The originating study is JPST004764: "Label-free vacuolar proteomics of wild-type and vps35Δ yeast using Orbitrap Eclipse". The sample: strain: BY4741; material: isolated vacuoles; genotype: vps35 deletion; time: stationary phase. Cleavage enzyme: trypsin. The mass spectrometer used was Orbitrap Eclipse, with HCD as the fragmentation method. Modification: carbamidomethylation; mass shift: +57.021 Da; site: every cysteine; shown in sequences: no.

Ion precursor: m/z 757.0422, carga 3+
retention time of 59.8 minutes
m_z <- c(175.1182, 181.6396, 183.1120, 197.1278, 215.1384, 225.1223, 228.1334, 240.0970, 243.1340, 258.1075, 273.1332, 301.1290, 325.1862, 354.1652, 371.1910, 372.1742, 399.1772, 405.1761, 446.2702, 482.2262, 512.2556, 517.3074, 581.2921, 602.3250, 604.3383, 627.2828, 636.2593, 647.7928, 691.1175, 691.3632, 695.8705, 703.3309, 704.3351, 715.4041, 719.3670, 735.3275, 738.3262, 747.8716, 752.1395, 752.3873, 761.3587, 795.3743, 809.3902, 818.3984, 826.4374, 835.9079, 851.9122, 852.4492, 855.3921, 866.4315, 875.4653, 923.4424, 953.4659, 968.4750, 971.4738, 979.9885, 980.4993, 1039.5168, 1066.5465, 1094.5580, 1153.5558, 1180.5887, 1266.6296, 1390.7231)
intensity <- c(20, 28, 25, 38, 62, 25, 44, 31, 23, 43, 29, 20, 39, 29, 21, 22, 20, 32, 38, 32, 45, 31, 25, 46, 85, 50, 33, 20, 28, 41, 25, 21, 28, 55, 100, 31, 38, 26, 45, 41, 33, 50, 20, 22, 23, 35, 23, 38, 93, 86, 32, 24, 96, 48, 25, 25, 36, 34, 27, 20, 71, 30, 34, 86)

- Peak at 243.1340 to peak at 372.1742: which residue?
  The match is glutamate (E): gap 129.0402, residue mass 129.0426.

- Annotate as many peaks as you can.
  512.2556 is y4, 627.2828 is y5 +N[+0.9840], 855.3921 is y7 +VE, 968.4750 is y8 +I, 1039.5168 is y9 +A, 1153.5558 is y10 +N, 1266.6296 is y11 +I, 835.9079 is y14++ +FEQ, 243.1340 is b2 +EL, 372.1742 is b3 +E, 225.1223 is b2-H2O, 354.1652 is b3-H2O, 482.2262 is b4-H2O, 581.2921 is b5-H2O, 215.1384 is a2, 371.1910 is internal LEQ, 405.1761 is internal FEQ

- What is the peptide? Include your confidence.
  ELEQVFEQINAIVEN[+0.9840]HNNK
Probability: 90%
Next best: ELEQVFEQINAIVENHNN[+0.9840]K - 5%
The site of the modification is ambiguous.

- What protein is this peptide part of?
  Probable intramembrane protease YKL100C (YKL100C, P34248), residues 35 to 53.

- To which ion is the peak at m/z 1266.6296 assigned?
  m/z: 1266.6296 | Ion: y11 | Description: the last 11 residues (INAIVENHNNK), charge 1+

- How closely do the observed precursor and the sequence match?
  By calculation the m/z is 757.0414, which means an error of +1.1 ppm.